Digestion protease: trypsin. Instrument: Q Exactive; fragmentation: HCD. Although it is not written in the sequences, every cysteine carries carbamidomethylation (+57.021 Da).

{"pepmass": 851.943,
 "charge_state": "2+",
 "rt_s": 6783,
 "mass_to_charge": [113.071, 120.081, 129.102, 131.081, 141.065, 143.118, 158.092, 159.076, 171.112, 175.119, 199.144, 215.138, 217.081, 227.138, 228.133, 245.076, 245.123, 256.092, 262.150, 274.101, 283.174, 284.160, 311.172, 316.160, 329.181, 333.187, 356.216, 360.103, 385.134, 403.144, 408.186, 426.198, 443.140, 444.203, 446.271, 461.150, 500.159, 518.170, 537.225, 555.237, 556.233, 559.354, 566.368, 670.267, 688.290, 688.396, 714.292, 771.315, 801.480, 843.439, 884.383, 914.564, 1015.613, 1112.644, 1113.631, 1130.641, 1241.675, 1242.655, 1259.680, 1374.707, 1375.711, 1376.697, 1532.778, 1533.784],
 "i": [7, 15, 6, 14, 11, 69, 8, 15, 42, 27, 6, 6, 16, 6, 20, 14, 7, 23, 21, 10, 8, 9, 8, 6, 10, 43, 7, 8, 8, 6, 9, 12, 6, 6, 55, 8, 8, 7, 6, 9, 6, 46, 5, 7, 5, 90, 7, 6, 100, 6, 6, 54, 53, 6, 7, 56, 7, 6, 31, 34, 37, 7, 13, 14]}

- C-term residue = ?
  The residue is arginine (R).

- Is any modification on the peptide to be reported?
  No modification to report.

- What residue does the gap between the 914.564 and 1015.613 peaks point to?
  Measured gap 101.049 versus residue mass 101.048: a match to threonine (T).

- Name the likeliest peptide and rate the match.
  GLGTDEDTLIEILASR
Estimated confidence: almost certain
Alternative assignments: none

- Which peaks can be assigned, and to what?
  131.081	int GT-CO
141.065	int GT-H2O
143.118	a2
158.092	y1-NH3
159.076	int GT
171.112	b2
175.119	y1
215.138	int TL
217.081	int TD
228.133	b3
245.076	int DE
245.123	y2-NH3
256.092	int GTD-H2O
262.150	y2
274.101	int GTD
311.172	b4-H2O
316.160	y3-NH3
329.181	b4
333.187	y3
356.216	int LIE
360.103	int DED
403.144	int GTDE
426.198	b5-H2O
444.203	b5
446.271	y4
461.150	int TDED
555.237	b6-H2O
559.354	y5
670.267	b7-H2O
688.396	y6
771.315	b8-H2O
801.480	y7
914.564	y8
1015.613	y9
1130.641	y10
1241.675	y11-H2O
1242.655	y11-NH3
1259.680	y11
1374.707	y12
1375.711	y12 isotope
1532.778	y14
1533.784	y14 isotope

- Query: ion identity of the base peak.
  That's y7 at m/z 801.480, in other words the last 7 residues (IEILASR), charge 1+.

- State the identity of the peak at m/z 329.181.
  It is b4 at m/z 329.181: the first 4 residues (GLGT), charge 1+.

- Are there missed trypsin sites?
  Missed sites: 0.

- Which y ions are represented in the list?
  y1, y2, y3, y4, y5, y6, y7, y8, y9, y10, y11, y12 and y14.